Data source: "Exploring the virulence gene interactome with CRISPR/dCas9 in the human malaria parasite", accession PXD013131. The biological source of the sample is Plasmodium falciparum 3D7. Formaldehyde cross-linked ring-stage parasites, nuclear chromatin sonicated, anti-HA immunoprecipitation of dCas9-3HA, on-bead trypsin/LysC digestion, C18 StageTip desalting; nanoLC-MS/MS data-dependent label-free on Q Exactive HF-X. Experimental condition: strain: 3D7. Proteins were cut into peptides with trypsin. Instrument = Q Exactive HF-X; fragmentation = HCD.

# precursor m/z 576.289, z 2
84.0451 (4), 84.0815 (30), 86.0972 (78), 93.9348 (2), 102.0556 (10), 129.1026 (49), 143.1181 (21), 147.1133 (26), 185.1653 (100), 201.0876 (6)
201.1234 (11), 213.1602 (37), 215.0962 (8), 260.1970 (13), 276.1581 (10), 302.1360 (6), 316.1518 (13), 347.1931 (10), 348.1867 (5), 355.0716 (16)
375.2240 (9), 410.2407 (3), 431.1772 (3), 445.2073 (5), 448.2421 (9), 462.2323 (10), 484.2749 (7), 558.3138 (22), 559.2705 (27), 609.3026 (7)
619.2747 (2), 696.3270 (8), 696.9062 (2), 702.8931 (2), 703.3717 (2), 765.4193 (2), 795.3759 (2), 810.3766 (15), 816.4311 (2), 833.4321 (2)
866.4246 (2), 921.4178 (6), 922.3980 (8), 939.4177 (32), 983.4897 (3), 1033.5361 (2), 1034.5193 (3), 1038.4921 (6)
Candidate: IVENSFNNSK 99%
Chemical formula: C49H78N14O18; Explained intensity: 66%; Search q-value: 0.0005; Protein match: Calcium-dependent protein kinase 4 (CDPK4, Q8IBS5); Location: 43-52; Organism: Plasmodium falciparum; Order not fixed by the main ion series: N8-S9
Ions assigned: y1 = 147.1133; y3 = 348.1867; y4 = 462.2323; y5 = 609.3026; y6 = 696.3270; y7 = 810.3766; y8 = 939.4177; y9 = 1038.4921; b2 = 213.1602; y1-18 = 129.1026; y4-17 = 445.2073; y8-18 = 921.4178; y8-17 = 922.3980; a2 = 185.1653; immonium E-18 = 84.0451; immonium K-17 = 84.0815; immonium L/I = 86.0972; immonium E = 102.0556